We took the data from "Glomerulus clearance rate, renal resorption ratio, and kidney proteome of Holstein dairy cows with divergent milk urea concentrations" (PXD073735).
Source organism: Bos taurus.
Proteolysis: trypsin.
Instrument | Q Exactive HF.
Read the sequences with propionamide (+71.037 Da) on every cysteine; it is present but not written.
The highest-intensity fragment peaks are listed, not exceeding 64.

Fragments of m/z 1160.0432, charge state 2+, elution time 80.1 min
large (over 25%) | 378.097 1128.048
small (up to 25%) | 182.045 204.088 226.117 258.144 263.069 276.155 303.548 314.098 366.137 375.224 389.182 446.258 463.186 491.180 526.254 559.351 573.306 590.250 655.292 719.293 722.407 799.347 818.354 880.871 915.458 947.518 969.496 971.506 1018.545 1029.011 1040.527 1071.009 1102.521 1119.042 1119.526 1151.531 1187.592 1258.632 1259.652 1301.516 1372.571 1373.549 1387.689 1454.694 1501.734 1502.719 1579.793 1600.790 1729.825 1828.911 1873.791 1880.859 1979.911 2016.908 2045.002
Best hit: unknown
Neutral mass: 2318.072 Da